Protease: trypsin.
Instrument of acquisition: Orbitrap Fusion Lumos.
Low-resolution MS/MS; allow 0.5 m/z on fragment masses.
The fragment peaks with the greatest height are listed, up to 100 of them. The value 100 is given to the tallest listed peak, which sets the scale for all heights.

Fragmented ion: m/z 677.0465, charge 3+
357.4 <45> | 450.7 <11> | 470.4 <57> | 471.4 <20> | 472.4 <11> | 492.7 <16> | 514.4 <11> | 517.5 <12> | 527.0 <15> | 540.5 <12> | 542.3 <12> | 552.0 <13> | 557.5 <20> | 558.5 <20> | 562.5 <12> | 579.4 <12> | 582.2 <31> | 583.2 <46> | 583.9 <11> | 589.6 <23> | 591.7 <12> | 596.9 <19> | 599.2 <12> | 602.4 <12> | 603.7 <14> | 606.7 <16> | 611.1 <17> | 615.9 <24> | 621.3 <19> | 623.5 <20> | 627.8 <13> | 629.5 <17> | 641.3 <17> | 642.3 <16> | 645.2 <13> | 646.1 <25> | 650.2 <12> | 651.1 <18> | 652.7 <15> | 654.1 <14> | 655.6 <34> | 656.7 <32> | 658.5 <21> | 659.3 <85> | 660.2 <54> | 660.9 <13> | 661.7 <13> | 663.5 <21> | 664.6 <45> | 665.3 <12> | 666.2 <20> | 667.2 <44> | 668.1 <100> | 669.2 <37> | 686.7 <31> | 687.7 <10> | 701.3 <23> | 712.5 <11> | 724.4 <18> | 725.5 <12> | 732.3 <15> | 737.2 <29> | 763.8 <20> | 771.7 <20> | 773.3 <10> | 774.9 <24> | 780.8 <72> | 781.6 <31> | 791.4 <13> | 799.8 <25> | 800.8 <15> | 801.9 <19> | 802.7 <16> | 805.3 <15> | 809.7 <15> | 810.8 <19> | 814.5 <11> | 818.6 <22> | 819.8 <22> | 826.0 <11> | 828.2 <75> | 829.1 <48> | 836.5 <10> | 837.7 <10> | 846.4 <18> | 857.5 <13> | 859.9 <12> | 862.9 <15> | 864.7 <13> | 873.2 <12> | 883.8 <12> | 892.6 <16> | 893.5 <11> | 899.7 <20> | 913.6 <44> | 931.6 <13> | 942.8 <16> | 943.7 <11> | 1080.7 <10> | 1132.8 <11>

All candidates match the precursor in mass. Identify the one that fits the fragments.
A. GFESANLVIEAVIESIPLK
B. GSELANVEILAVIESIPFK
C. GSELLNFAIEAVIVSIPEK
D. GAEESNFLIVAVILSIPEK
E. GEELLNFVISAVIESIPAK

It's A: GFESANLVIEAVIESIPLK. Ion types: b and y; matched: 12 for A, 5 for B, 2 for C, 3 for D and 5 for E.

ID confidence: 98%
Assignments: y_3 357.4 | y_4 470.4 | y_4 isotope 471.4 | y_5 557.5 | y_11++ 606.7 | y_6 686.7 | y_6 isotope 687.7 | b_14++ 737.2 | b_15++ 780.8 | y_7 799.8 | y_7 isotope 800.8 | y_15++ 805.3 | b_8 818.6 | b_16-H2O++ 828.2 | b_9 931.6